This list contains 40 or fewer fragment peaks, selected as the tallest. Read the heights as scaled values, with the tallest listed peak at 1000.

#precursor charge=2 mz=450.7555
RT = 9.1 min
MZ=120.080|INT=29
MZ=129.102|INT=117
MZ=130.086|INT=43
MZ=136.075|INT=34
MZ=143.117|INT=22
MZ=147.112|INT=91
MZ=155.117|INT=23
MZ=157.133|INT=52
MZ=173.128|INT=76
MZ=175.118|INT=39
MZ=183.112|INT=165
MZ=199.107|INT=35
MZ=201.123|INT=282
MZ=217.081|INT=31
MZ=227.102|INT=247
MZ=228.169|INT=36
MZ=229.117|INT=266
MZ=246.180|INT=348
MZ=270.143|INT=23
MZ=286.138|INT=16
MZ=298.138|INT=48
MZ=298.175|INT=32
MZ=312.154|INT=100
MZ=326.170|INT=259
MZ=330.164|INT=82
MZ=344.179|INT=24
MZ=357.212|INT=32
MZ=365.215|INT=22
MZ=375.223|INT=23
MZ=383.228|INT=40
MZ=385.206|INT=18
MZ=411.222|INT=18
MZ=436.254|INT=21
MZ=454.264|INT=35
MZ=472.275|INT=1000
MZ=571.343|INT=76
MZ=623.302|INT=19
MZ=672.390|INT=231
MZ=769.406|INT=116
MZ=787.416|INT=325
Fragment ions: [(147.112, "y1 +K"), (246.180, "y2 +V"), (375.223, "y3 +E"), (472.275, "y4 +P"), (571.343, "y5 +V"), (672.390, "y6 +T"), (787.416, "y7 +D"), (229.117, "b2 +ID"), (330.164, "b3 +T"), (129.102, "y1-H2O"), (130.086, "y1-NH3"), (228.169, "y2-H2O"), (357.212, "y3-H2O"), (454.264, "y4-H2O"), (769.406, "y7-H2O"), (385.206, "y7-H2O^2"), (312.154, "b3-H2O"), (411.222, "b4-H2O"), (201.123, "a2"), (199.107, "int. PE-CO"), (217.081, "int. DT"), (227.102, "int. PE"), (298.175, "int. TVP"), (326.170, "int. VPE")]
Top candidate: IDTVPEVK - near certain
Mods: none; Chemical formula: C40H69N9O14; Monoisotopic mass: 899.4964 Da; Error: +0.1 ppm; Intensity explained: 85%; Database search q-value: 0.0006; Source protein: alpha-amylase (amyA, Q54TS5); Location: 216-223; Species: Dictyostelium discoideum

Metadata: Species listed for the study: Dictyostelium discoideum and Salmonella enterica subsp. enterica serovar Typhimurium str. 14028S. Proteins were subjected to digestion with trypsin. Acquired on Q Exactive with HCD.